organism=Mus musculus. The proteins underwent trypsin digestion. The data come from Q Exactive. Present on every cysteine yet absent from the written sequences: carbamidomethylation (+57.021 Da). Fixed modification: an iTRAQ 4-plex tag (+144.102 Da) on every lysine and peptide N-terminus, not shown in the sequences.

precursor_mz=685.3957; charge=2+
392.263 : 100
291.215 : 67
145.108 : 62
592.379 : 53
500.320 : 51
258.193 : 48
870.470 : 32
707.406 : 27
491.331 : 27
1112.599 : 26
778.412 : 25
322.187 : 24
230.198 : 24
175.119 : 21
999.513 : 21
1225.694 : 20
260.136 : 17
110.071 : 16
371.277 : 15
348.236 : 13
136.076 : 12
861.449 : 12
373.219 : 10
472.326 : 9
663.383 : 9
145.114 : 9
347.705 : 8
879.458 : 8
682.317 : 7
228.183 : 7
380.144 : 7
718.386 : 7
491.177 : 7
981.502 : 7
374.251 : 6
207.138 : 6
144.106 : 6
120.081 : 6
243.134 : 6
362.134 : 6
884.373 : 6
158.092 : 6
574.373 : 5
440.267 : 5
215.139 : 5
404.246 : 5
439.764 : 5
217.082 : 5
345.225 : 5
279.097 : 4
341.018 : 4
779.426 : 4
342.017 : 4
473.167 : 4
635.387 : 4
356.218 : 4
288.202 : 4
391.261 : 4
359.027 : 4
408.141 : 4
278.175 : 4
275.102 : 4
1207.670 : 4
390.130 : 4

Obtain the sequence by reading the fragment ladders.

The precursor ion (m/z 685.3957, charge 2+) has a neutral mass of 1368.777 Da.

y series | from C-terminus | start H2O + H+ (19.018):
y1 291.215: +272.197 = K(+144.10)
y2 392.263: +101.048 = T
y3 491.331: +99.068 = V
y4 592.379: +101.048 = T
y5 707.406: +115.027 = D
y6 870.470: +163.064 = Y
y7 999.513: +129.043 = E
y8 1112.599: +113.086 = L/I
Mass difference, last y ion to MH+: 257.19 = L/I with the terminal +144.10

b ladder as read from the N-terminus, with a proton (1.007) as the base:
b1 258.193: +257.186 = L/I with the terminal +144.10
b2 371.277: +113.084 = L/I
b3 500.320: +129.043 = E
b4 663.383: +163.063 = Y
b5 778.412: +115.029 = D
b6 879.458: +101.046 = T
Whole peptide (MH+, less water) minus the last b ion: 472.32 = a gap, left open

matched_peptide = LLEYDTVTK; calculated_mass = 1368.774 Da. The masses do not tell L from I, so that choice is not read from the ladders.

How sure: 99%
Ions assigned: 136.076 imm. Y | 145.108 whole tag | 215.139 int LE-CO | 217.082 int DT | 230.198 a1 | 243.134 int LE | 258.193 b1 | 279.097 int YD | 291.215 y1 | 362.134 int YDT-H2O | 371.277 b2 | 374.251 y2-H2O | 380.144 int YDT | 390.130 int EYD-H2O | 392.263 y2 | 408.141 int EYD | 472.326 a3 | 491.331 y3 | 500.320 b3 | 574.373 y4-H2O | 592.379 y4 | 635.387 a4 | 663.383 b4 | 707.406 y5 | 778.412 b5 | 861.449 b6-H2O | 870.470 y6 | 879.458 b6 | 981.502 y7-H2O | 999.513 y7 | 1112.599 y8